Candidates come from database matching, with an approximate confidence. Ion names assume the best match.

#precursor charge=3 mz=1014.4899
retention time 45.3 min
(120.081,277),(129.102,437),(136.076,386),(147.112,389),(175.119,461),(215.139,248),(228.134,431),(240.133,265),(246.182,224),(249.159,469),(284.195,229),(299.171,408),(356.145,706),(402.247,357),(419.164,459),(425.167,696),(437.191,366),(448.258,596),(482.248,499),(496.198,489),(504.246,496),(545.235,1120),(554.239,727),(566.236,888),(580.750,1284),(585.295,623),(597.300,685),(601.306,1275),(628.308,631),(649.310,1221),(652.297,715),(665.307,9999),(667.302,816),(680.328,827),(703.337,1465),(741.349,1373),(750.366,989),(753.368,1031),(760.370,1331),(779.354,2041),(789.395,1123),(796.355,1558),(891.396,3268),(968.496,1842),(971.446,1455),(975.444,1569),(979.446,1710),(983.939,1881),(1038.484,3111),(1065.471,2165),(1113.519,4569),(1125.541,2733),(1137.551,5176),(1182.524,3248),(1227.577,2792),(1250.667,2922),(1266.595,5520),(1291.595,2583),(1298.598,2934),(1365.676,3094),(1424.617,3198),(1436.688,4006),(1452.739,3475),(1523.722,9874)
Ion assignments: [(120.081, "immonium F"), (129.102, "y1-18"), (147.112, "y1"), (228.134, "int(LN)"), (246.182, "y2"), (299.171, "int(ALN)"), (356.145, "int(PEE)"), (419.164, "b3"), (437.191, "b7-18^2"), (448.258, "y4"), (545.235, "b9-18^2"), (554.239, "b9^2"), (566.236, "b4"), (580.750, "b10-18^2"), (601.306, "b5-64"), (665.307, "b5"), (703.337, "b12^2"), (753.368, "y14-18^2"), (891.396, "b7"), (1038.484, "y9"), (1137.551, "y10"), (1266.595, "y11"), (1291.595, "b11"), (1365.676, "y12"), (1436.688, "y13"), (1523.722, "y14")]
Suggested sequence: RM(+15.99)DFVPEESALNLSAVEVDKDTMAMVK
ID confidence: 0.99
PTMs: oxidation on M2 | Chemical formula: C129H213N33O45S3 | Share of listed intensity explained: 52%

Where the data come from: The material is from Polytomella sp. SAG 198.80. Conditions of this sample: strain: SAG 198.80; material: cells; medium: HBP medium with butyrate (1 gC/L); time: exponential growth phase. Proteins were subjected to digestion with trypsin. Acquired on Q Exactive HF.